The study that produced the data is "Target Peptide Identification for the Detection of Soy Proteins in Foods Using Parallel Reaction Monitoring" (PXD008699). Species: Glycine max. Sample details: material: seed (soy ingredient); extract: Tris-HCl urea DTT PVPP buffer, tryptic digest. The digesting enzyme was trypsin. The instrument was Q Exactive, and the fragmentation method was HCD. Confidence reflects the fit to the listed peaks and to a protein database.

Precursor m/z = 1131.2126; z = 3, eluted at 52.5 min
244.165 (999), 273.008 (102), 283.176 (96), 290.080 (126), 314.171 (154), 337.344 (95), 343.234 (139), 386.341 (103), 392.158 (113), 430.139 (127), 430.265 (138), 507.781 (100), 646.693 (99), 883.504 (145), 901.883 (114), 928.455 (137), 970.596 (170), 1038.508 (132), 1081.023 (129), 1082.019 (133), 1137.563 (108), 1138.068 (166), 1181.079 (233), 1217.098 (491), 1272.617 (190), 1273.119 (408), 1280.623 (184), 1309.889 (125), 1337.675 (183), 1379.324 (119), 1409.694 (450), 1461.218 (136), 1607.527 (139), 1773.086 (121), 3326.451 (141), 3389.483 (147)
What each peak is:
244.165,y2
314.171,b3
343.234,y3
430.265,y4
928.455,y17^2
970.596,y10
1081.023,y20^2
1137.563,y21^2
1138.068,y21^2 isotope
1181.079,y22^2
1280.623,y24^2
Peptide: AIEC[Carbamidomethyl]TGSIQASISAFEC[Carbamidomethyl]THDGWGTAVLVSVPK (0.90)
Chemical formula: C147H231N39O49S2
Monoisotopic mass: 3390.6224 Da
Precursor mass error: -1.9 ppm
Share of listed intensity explained: 38%
Backbone bonds with an ion: 10 of 31
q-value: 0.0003
Neutral mass: 3390.616 Da